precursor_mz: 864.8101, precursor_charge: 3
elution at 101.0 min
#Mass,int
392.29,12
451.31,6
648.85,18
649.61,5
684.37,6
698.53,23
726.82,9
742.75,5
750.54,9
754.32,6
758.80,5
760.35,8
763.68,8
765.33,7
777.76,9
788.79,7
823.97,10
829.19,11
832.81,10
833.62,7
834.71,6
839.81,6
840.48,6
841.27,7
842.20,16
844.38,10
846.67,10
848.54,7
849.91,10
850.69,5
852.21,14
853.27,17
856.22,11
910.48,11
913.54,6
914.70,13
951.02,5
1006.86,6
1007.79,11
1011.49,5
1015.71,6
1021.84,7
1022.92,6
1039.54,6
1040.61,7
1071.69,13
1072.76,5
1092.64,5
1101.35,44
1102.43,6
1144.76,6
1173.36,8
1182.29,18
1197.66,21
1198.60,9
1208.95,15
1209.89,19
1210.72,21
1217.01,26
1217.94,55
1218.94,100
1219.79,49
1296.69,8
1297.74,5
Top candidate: [TMTpro]-SPFEVK[TMTpro]VGTEC[Carbamidomethyl]GNQK[TMTpro]
Confidence: very high
Alternatives: -
Molecular formula: C95[13C]21H189N23[15N]6O34S
Precursor mass error: -4.4 ppm
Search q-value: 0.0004
Protein: Filamin-A (FLNA, P21333)
Position in protein: 564-578
Species: Homo sapiens
Matched peaks: 392.29 is b1; 451.31 is y1; 648.85 is y9(2+) or b6(2+); 698.53 is b7(2+); 726.82 is b8(2+); 750.54 is y4; 765.33 is b4; 777.76 is b9(2+); 842.20 is b10(2+); 856.22 is y10-H2O(2+); 910.48 is y5; 914.70 is y11(2+); 1007.79 is b13(2+); 1039.54 is y6; 1071.69 is b14(2+); 1101.35 is y14(2+); 1197.66 is y8; 1198.60 is y8 iso1; 1296.69 is y9 or b6

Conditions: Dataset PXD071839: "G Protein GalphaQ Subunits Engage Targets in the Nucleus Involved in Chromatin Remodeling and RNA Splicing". Material from Homo sapiens was analysed. Conditions of this sample: strain: HEK293A; material: cells; extract: streptavidin pulldown of biotinylated proteins; multiplexed conditions: Galphaq(Q209L)-TurboID, Galphaq(wild type)-TurboID, TurboID-CaaX control. Enzyme: trypsin. Recorded with CID fragmentation (instrument: Orbitrap Fusion). Fragment masses are of low resolution, good to about 0.5 m/z.